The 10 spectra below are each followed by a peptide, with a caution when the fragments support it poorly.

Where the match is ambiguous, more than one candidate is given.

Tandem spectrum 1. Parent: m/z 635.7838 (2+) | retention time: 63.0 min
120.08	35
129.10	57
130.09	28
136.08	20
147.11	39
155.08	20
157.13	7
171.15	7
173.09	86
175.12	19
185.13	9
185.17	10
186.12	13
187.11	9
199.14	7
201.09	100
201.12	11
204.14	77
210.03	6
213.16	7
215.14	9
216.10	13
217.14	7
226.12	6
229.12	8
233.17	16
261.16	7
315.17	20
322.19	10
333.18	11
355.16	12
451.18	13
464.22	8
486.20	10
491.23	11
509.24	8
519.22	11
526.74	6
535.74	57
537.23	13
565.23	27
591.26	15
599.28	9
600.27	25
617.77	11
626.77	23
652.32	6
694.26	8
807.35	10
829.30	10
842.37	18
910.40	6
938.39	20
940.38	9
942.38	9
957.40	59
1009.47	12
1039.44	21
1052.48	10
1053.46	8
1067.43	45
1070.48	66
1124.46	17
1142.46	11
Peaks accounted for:
147.11: y1+
204.14: y2+
333.18: y3+
464.22: y4+
957.40: y8+
1070.48: y9+
535.74: y9++
600.27: y10++
201.09: b2+
451.18: b4+
565.23: b5+
694.26: b6+
807.35: b7+
938.39: b8+
1067.43: b9+
1124.46: b10+
129.10: y1-H2O+
130.09: y1-NH3+
186.12: y2-H2O+
187.11: y2-NH3+
315.17: y3-H2O+
940.38: y8-NH3+
1052.48: y9-H2O+
1053.46: y9-NH3+
526.74: y9-H2O++
591.26: y10-H2O++
173.09: a2+
910.40: a8+
1039.44: a9+
626.77: p-H2O++
Proposed sequence: AELDNELMEGK and a sodium ion in place of a proton (+21.982 Da), position not fixed by the fragments (highly likely, 90%)
Protein match: Serine/threonine-protein kinase PRP4 homolog (PRP4K, Q13523); Neutral mass: 1269.553 Da

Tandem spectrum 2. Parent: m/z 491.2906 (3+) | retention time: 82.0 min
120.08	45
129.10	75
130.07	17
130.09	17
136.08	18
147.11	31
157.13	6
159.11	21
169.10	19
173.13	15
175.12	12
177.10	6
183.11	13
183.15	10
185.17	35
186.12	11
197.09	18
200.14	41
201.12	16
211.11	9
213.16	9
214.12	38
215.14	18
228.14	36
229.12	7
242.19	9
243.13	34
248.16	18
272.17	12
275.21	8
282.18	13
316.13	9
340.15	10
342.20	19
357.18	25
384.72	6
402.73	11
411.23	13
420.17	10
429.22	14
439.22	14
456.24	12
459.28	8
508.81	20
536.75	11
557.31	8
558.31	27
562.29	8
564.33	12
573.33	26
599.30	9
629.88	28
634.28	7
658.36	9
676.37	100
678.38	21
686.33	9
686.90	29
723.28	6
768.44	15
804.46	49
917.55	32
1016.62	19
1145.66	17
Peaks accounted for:
147.11: y1+
248.16: y2+
676.37: y5+
804.46: y6+
402.73: y6++
917.55: y7+
459.28: y7++
1016.62: y8+
508.81: y8++
1145.66: y9+
573.33: y9++
629.88: y10++
686.90: y11++
214.12: b2+
456.24: b4+
129.10: y1-H2O+
130.09: y1-NH3+
562.29: y4-NH3+
658.36: y5-H2O+
564.33: y9-H2O++
678.38: y11-NH3++
197.09: b2-NH3+
439.22: b4-NH3+
186.12: a2+
185.17: int. VI-CO
200.14: int. NL-CO
201.12: int. EV-CO
211.11: int. EV-H2O
213.16: int. VI
215.14: int. IT
228.14: int. NL
229.12: int. EV
242.19: int. IK
243.13: int. LE
316.13: int. PW[Dioxidation]
342.20: int. LEV
357.18: int. NLE
429.22: int. PW[Dioxidation]I
557.31: int. IKPW[Dioxidation]
Proposed sequence: VNLEVIKPW[Dioxidation]ITK (highly likely, 85%) or none of these (less likely, 15%)
Chemical formula: C69H114N16O19; Precursor mass error: +3.6 ppm; Cleavages seen: 9 of 11; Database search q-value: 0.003; Protein match: Serine/arginine repetitive matrix protein 1 (SRRM1, Q8IYB3); Neutral mass: 1470.850 Da

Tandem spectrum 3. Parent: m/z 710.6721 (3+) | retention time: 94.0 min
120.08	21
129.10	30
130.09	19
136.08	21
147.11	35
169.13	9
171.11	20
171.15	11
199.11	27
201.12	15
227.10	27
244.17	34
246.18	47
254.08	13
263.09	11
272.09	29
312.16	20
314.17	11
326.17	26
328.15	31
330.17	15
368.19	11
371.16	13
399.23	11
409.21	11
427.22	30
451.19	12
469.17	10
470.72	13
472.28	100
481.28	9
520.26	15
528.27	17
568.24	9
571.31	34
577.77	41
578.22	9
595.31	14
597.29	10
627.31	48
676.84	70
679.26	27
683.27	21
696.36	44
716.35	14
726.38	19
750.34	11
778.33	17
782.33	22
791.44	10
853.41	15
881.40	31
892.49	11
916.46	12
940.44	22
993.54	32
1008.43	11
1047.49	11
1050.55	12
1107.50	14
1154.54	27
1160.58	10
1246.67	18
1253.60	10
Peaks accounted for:
147.11: y1+
246.18: y2+
472.28: y4+
716.35: y6+
853.41: y7+
940.44: y8+
470.72: y8++
520.26: y9++
1154.54: y10+
577.77: y10++
1253.60: y11+
627.31: y11++
676.84: y12++
726.38: y13++
199.11: b2+
328.15: b3+
427.22: b4+
528.27: b5+
679.26: b6+
778.33: b7+
129.10: y1-H2O+
130.09: y1-NH3+
409.21: b4-H2O+
171.11: a2+
399.23: a4+
750.34: a7+
201.12: int. VT
227.10: int. PE
312.16: int. EVT-H2O
314.17: int. VVD
326.17: int. PEV
330.17: int. EVT
451.19: int. VTC[Trioxidation]V
469.17: int. SHED
578.22: int. PEVTC[Trioxidation]
Proposed sequence: TPEVTC[Trioxidation]VVVDVSHEDPEVK (highly likely, 90%)
Chemical formula: C89H144N22O36S; Precursor mass error: +5.2 ppm; Cleavages seen: 15 of 18; Neutral mass: 2128.994 Da

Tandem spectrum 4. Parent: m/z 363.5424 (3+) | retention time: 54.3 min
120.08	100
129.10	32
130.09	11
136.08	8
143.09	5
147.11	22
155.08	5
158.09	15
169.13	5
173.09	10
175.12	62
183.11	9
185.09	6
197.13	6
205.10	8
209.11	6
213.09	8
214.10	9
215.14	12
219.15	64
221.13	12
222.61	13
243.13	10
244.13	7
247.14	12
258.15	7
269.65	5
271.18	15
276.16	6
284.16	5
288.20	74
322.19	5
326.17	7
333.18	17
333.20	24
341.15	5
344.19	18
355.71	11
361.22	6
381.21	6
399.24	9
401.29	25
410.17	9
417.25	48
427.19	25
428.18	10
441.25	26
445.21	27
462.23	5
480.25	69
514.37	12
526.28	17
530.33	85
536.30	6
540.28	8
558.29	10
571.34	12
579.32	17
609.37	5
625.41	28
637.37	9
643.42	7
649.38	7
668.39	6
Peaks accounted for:
175.12: y1+
288.20: y2+
417.25: y3+
530.33: y4+
643.42: y5+
244.13: b2+
445.21: b4+
558.29: b5+
158.09: y1-NH3+
271.18: y2-NH3+
399.24: y3-H2O+
625.41: y5-H2O+
341.15: b3-NH3+
427.19: b4-H2O+
428.18: b4-NH3+
214.10: b4-H2O++
540.28: b5-H2O+
Proposed sequence: KDNSILEIR with an M+1 precursor (almost certain, 99%)
Chemical formula: C46H82N14O16; Cleavages seen: 6 of 8; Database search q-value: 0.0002; Neutral mass: 1087.605 Da (M+1 peak)

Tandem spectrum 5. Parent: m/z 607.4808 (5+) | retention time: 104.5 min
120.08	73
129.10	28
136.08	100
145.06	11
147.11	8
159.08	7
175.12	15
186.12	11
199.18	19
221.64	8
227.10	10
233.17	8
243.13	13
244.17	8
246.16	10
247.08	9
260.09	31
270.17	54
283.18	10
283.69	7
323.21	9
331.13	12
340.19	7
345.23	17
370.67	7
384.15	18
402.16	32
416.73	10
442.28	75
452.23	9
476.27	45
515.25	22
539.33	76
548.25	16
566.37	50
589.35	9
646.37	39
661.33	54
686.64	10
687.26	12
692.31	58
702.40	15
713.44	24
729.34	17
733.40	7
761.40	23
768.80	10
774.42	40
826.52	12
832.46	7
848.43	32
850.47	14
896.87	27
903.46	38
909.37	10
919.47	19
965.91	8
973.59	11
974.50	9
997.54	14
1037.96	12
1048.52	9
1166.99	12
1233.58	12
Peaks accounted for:
175.12: y1+
345.23: y3+
442.28: y4+
221.64: y4++
539.33: y5+
270.17: y5++
702.40: y6+
896.87: y15++
1037.96: y18++
692.31: y18+++
145.06: b2+
260.09: b3+
331.13: b4+
402.16: b5+
515.25: b6+
729.34: b8+
384.15: b5-H2O+
661.33: b14-NH3++
186.12: int. GK
247.08: int. DM
283.18: int. PGK
120.08: imm. F
136.08: imm. Y
Proposed sequence: SGDAAIVDMVPGKPMC[Carbamidomethyl]VESFSDYPPLGR, carrying a potassium ion in place of a proton (+37.956 Da) at an undetermined site (about even, 40%) or none of these (about even, 60%)
Neutral mass: 3032.368 Da

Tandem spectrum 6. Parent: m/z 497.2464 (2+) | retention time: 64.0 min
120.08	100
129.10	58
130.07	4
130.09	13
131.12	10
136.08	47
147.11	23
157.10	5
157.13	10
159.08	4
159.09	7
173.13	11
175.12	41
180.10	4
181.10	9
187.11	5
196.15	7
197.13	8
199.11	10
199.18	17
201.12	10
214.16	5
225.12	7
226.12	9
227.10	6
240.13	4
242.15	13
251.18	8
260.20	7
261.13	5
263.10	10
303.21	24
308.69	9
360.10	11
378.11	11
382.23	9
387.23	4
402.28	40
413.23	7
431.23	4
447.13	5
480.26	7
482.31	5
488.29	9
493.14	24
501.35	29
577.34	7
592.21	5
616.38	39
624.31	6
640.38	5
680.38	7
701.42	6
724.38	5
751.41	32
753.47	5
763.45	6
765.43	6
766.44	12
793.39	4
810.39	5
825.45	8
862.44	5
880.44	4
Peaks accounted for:
175.12: y1+
303.21: y2+
402.28: y3+
501.35: y4+
251.18: y4++
616.38: y5+
308.69: y5++
763.45: y6+
382.23: y6++
378.11: b3+
493.14: b4+
592.21: b5+
360.10: b3-H2O+
263.10: int. FD
120.08: imm. F
Proposed sequence: C[Pyro-carbamidomethyl]SFDVVKR (more likely than not, 75%) or none of these (less likely, 25%)
Neutral mass: 992.478 Da

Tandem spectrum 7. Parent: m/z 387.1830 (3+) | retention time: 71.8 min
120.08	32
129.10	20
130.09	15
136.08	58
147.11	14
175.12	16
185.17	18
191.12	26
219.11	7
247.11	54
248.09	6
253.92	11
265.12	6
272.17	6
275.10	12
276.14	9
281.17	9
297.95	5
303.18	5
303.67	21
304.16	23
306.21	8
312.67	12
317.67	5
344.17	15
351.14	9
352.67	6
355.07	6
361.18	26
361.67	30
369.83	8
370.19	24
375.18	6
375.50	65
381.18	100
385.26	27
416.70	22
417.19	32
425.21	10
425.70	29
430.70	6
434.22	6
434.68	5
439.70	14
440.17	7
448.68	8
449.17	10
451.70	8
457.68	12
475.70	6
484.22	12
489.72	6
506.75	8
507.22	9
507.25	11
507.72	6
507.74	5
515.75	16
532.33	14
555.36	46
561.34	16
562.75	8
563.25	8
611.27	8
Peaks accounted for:
147.11: y1+
370.19: y6++
434.22: y7++
515.75: y8++
344.17: y8+++
129.10: y1-H2O+
130.09: y1-NH3+
361.18: y6-H2O++
361.67: y6-NH3++
425.21: y7-H2O++
425.70: y7-NH3++
506.75: y8-H2O++
275.10: b2-H2O+
265.12: a2+
381.18: p-H2O+++
136.08: imm. Y
Proposed sequence: EYQDLLNVK + a calcium ion in place of two protons (+37.947 Da) (site open) (highly likely, 90%)
Neutral mass: 1158.527 Da

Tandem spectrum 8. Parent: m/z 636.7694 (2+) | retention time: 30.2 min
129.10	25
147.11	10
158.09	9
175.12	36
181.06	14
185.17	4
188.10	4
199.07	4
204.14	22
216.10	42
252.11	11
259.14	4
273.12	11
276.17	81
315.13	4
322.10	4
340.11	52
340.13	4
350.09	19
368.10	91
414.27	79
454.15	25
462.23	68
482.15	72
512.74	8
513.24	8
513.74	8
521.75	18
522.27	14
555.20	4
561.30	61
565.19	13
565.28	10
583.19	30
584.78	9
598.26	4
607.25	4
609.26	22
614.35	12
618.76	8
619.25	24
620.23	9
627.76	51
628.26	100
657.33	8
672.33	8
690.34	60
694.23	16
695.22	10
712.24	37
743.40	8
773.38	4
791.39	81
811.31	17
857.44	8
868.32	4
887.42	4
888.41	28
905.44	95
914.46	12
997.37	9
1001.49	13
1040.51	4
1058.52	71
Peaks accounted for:
175.12: y1+
276.17: y2+
462.23: y4+
561.30: y5+
690.34: y6+
791.39: y7+
905.44: y8+
521.75: y9++
368.10: b3+
482.15: b4+
583.19: b5+
712.24: b6+
811.31: b7+
868.32: b8+
997.37: b9+
158.09: y1-NH3+
259.14: y2-NH3+
672.33: y6-H2O+
773.38: y7-H2O+
887.42: y8-H2O+
888.41: y8-NH3+
512.74: y9-H2O++
513.24: y9-NH3++
350.09: b3-H2O+
565.19: b5-H2O+
694.23: b6-H2O+
695.22: b6-NH3+
340.11: a3+
454.15: a4+
555.20: a5+
627.76: p-H2O++
628.26: p-NH3++
188.10: int. NT-CO
216.10: int. NT
252.11: int. HN
513.74: y9-NH3++ isotope
Proposed sequence: C[Pyro-carbamidomethyl]SHNTEVGETR (more likely than not, 75%) or none of these (less likely, 25%)
Neutral mass: 1271.524 Da

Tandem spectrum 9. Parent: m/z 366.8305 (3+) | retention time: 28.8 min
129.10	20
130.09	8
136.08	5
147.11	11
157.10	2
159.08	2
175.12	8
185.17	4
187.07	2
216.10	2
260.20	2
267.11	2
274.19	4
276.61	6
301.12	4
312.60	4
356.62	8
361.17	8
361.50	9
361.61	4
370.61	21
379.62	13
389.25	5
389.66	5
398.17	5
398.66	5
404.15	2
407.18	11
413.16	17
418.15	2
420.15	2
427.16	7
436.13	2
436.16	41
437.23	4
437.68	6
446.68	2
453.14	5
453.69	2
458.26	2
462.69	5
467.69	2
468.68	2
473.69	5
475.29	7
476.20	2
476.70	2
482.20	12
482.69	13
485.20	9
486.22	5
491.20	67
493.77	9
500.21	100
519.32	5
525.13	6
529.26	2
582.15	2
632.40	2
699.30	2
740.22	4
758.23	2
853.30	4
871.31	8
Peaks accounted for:
147.11: y1+
260.20: y2+
475.29: y4+
699.30: y6+
407.18: y7++
500.21: y9++
157.10: b2+
130.09: y1-NH3+
458.26: y4-NH3+
398.17: y7-H2O++
398.66: y7-NH3++
462.69: y8-H2O++
491.20: y9-H2O++
129.10: a2+
159.08: int. GE-CO
187.07: int. GE
216.10: int. SQ
301.12: int. GEN
Proposed sequence: VGENADSQIK, carrying a calcium ion in place of two protons (+37.947 Da) at an undetermined site (highly likely, 90%)
Protein match: Histone H1.0 (H1-0, P07305); Neutral mass: 1097.470 Da

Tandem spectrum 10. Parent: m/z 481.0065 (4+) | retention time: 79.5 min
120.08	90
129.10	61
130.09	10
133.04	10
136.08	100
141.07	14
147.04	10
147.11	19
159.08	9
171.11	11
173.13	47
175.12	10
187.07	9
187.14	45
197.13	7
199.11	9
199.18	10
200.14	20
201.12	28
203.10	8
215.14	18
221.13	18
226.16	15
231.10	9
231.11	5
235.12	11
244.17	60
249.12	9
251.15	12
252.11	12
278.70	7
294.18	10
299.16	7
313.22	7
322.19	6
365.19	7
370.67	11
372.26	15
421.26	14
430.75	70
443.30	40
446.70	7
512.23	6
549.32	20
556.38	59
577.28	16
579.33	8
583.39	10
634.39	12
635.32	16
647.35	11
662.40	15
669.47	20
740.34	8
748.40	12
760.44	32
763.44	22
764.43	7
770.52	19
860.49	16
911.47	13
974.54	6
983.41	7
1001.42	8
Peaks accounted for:
147.11: y1+
244.17: y2+
372.26: y3+
443.30: y4+
556.38: y5+
278.70: y5++
669.47: y6+
770.52: y7+
647.35: y11++
512.23: b4+
740.34: b6+
370.67: b6++
1001.42: b8+
129.10: y1-H2O+
130.09: y1-NH3+
226.16: y2-H2O+
983.41: b8-H2O+
313.22: int. LAK
365.19: int. HNL
577.28: int. PHNLD
120.08: imm. F
133.04: imm. C(cam)
136.08: imm. Y
Proposed sequence: YPHNLDC[Carbamidomethyl]TFTILAKPK with an M+3 precursor (almost certain, 99%)
Chemical formula: C88H136N22O24S; Cleavages seen: 11 of 15; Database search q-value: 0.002; Protein match: Neuropilin-2 (NRP2, O60462); Neutral mass: 1919.997 Da (M+3 peak)

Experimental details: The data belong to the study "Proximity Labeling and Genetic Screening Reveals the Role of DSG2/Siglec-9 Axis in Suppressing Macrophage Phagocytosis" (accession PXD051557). The biological source of the sample is Homo sapiens. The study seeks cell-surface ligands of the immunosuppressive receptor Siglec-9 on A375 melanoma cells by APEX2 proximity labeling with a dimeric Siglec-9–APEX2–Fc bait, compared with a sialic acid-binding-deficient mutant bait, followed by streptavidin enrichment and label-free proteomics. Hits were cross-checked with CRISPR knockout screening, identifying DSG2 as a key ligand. The sample: strain: A375 melanoma cell line; material: cells; extract: streptavidin enrichment of biotinylated proteins. Protease for the digest: trypsin. The peptide ions were fragmented by HCD; the mass spectrometer was Q Exactive.